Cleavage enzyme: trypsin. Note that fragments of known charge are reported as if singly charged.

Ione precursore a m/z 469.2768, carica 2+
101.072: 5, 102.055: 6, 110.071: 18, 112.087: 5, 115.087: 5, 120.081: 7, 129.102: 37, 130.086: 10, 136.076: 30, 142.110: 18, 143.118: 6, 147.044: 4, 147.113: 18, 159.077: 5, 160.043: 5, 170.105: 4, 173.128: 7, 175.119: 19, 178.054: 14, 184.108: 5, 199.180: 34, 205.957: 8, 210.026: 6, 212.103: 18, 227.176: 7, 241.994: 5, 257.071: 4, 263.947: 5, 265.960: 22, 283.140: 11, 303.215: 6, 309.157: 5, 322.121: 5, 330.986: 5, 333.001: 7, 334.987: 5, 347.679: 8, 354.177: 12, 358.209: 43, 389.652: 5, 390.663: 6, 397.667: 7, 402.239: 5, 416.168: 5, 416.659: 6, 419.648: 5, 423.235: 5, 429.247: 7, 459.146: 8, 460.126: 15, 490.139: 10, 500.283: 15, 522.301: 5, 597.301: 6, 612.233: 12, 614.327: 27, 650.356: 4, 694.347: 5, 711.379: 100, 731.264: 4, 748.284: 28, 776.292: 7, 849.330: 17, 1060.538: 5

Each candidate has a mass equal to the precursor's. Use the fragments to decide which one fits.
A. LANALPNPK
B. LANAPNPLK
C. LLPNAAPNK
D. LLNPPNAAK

Candidate C.

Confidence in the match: confident, 99%
Labelled peaks: 129.102 = y1-H2O+ | 130.086 = y1-NH3+ | 147.113 = y1+ | 199.180 = a2+ | 227.176 = b2+ | 283.140 = internal PNA | 347.679 = y7-NH3++ | 354.177 = internal PNAA | 358.209 = y3+ | 429.247 = y4+ | 500.283 = y5+ | 597.301 = y6-NH3+ | 614.327 = y6+ | 694.347 = y7-NH3+ | 711.379 = y7+